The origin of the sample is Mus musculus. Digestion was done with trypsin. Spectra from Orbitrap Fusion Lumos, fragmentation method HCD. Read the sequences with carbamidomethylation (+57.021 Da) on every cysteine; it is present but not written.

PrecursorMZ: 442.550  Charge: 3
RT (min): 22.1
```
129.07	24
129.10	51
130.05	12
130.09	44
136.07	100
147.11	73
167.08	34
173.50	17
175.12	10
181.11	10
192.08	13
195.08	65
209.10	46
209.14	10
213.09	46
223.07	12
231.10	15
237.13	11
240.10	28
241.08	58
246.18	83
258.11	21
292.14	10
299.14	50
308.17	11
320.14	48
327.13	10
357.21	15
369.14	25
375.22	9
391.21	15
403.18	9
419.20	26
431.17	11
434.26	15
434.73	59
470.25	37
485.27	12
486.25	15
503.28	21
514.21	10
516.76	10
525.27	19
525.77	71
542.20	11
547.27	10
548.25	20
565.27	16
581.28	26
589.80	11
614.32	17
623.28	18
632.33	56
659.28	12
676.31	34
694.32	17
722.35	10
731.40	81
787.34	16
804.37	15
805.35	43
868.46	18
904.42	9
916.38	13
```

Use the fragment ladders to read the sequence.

With m/z 442.550 and charge 3+, the precursor has a neutral mass of 1324.628 Da.

The y series is read from the C-terminus and starts from water plus a proton (19.018):
y1 147.11: +128.09 = K
y2 246.18: +99.07 = V
y3 375.22: +129.04 = E
y4 503.28: +128.06 = Q
y5 632.33: +129.05 = E
y6 731.40: +99.07 = V
y7 868.46: +137.06 = H
Last y ion to MH+: 457.18 = a gap of unknown composition

So far the sequence reads [457.18]HVEQEVK, with masses in place of the unread parts.

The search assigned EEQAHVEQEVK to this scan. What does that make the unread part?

457.18: EEQA, 457.181 by calculation
Total: 1324.626 Da calculated, 1324.628 Da from the precursor.

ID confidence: almost certain, 98%
Marked peaks:
129.10 → y1-H2O+
130.09 → y1-NH3+
147.11 → y1+
181.11 → int. AH-CO
209.10 → int. AH
209.14 → int. HV-CO
231.10 → a2+
237.13 → int. HV
240.10 → int. EQ-H2O
241.08 → b2-H2O+
246.18 → y2+
258.11 → int. EQ
308.17 → int. AHV
357.21 → y3-H2O+
369.14 → b3-H2O+
375.22 → y3+
403.18 → b7-H2O++
434.73 → y7++
470.25 → y8++
485.27 → y4-H2O+
486.25 → y4-NH3+
503.28 → y4+
525.27 → y9-H2O++
525.77 → y9-NH3++
589.80 → y10-H2O++
614.32 → y5-H2O+
632.33 → y5+
676.31 → b6-H2O+
694.32 → b6+
731.40 → y6+
805.35 → b7-H2O+
868.46 → y7+